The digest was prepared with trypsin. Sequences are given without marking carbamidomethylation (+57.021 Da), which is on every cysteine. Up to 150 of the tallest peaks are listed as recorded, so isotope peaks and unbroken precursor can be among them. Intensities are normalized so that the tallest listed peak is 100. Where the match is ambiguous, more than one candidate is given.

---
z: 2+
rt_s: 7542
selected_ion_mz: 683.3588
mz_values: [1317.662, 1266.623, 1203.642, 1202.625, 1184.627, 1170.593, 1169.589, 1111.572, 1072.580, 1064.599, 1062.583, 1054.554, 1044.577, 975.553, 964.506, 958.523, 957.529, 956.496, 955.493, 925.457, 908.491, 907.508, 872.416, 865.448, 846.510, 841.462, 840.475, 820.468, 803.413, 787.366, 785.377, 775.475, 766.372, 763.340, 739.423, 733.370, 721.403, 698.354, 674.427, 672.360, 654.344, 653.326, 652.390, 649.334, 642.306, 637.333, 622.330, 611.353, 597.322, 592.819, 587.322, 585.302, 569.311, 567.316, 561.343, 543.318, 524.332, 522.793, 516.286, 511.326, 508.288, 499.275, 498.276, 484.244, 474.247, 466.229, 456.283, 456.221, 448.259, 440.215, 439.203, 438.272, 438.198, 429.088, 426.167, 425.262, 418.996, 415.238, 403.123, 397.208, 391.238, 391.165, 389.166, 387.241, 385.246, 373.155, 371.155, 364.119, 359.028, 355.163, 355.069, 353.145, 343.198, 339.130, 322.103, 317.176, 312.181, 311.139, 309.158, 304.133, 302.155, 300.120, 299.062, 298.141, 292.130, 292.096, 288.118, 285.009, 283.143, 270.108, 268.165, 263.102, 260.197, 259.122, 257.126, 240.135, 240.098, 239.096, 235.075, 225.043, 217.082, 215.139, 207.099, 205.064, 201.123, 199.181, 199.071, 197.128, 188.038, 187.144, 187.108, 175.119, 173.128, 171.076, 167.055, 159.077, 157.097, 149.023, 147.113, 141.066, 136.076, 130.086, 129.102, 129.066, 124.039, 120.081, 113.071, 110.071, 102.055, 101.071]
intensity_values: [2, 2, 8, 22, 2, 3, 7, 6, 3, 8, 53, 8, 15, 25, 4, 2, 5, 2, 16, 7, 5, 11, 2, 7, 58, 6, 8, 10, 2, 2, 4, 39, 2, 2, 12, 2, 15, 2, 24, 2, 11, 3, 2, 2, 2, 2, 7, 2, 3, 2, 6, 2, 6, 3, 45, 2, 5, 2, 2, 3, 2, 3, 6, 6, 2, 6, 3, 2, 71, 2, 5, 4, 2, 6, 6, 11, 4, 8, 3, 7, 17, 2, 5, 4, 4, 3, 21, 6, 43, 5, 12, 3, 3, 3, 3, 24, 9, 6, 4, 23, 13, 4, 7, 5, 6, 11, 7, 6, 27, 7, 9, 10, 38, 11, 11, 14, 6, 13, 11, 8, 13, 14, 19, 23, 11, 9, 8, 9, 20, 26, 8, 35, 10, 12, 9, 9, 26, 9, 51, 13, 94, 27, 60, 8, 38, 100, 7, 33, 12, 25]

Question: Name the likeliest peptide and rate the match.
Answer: VGM(+15.99)SEATLLGMLK
Certainty: 0.99
Not ruled out: nothing close

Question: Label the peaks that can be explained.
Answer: y4 = 448.259 | a2 = 129.102 | y8 = 846.510 | y10 = 1062.583 | y1 = 147.113 | y5 = 561.343 | y7 = 775.475 | y2 = 260.197 | y1-NH3 = 130.086 | b2 = 157.097 | y9 = 975.553 | y6 = 674.427 | b3 = 304.133 | y3 = 391.238 | y10-H2O = 1044.577 | b3-CH4SO = 240.135 | LGM internal = 302.155 | immonium E = 102.055 | GM(+15.99)S internal = 292.096 | LLGM internal = 415.238 | SEA internal = 288.118 | SEA-H2O internal = 270.108 | M(+15.99)SE internal = 364.119 | SEAT internal = 389.166 | TLLG internal = 385.246 | b4-H2O = 373.155 | b4 = 391.165 | y10-H2O++ = 522.793 | b8-H2O = 787.366
Likely co-fragmented peptide: FYQQYFDVDTSQVLHR, 3+, precursor 682.66. Ions: y1 = 175.119 | b2 = 311.139 | y2 = 312.181 | y3 = 425.262 | y4 = 524.332 | y5 = 652.390 | y6 = 739.423 | y8 = 955.493 | y10 = 1169.589